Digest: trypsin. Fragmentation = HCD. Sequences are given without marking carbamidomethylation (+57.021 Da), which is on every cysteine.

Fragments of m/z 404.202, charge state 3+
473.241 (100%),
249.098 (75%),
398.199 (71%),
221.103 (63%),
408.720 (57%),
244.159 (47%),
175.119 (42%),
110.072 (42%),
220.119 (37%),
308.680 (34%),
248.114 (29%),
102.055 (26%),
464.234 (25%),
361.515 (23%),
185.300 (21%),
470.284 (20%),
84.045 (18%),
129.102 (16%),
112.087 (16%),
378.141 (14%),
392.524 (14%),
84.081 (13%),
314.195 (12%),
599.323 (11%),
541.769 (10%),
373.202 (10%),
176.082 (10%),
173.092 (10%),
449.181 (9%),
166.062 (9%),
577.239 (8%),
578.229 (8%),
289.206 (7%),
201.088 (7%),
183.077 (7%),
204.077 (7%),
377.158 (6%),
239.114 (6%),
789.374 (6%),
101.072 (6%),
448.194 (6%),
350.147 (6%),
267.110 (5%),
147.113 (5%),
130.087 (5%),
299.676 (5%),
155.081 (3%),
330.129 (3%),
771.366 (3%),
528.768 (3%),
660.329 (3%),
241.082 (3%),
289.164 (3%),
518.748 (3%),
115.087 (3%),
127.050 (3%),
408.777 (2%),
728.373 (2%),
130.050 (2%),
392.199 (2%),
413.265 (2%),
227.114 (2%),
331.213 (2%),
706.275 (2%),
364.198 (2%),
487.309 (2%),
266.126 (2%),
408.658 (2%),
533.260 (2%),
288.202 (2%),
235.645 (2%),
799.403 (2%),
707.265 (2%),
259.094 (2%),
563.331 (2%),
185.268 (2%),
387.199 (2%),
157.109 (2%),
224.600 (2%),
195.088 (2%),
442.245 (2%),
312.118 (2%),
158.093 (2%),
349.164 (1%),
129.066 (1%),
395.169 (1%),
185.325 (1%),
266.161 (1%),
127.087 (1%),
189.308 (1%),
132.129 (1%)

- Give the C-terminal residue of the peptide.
  Arginine, symbol R.

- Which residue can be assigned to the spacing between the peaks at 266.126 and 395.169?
  Here the gap is 129.043, a match for glutamate (E) with its residue mass of 129.043.

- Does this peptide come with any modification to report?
  No.

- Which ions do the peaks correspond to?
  {"175.119": "y1", "487.309": "y4", "244.159": "y4^2", "308.680": "y5^2", "373.202": "y6^2", "408.720": "y7^2", "473.241": "y8^2", "541.769": "y9^2", "361.515": "y9^3", "266.126": "b2", "395.169": "b3", "518.748": "b9^2", "157.109": "y1-H2O", "158.093": "y1-NH3", "314.195": "y2-NH3", "413.265": "y3-NH3", "470.284": "y4-NH3", "235.645": "y4-NH3^2", "599.323": "y5-NH3", "299.676": "y5-H2O^2", "728.373": "y6-NH3", "364.198": "y6-H2O^2", "799.403": "y7-NH3", "464.234": "y8-H2O^2", "533.260": "y9-NH3^2", "248.114": "b2-H2O", "249.098": "b2-NH3", "377.158": "b3-H2O", "378.141": "b3-NH3", "448.194": "b4-H2O", "449.181": "b4-NH3", "224.600": "b4-H2O^2", "577.239": "b5-H2O", "578.229": "b5-NH3", "706.275": "b6-H2O", "707.265": "b6-NH3", "101.072": "a1", "398.199": "prec-H2O^3", "173.092": "internal-EA-CO", "183.077": "internal-EA-H2O", "201.088": "internal-EA", "239.114": "internal-HE-CO", "241.082": "internal-EE-H2O", "259.094": "internal-EE", "267.110": "internal-HE", "312.118": "internal-EAE-H2O", "330.129": "internal-EAE", "84.045": "Imm-E-H2O", "102.055": "Imm-E", "110.072": "Imm-H", "112.087": "Imm-R-NH3"}

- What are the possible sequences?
  QHEAEEGVRR
Conf.: 99%
Lower-ranked matches: nothing close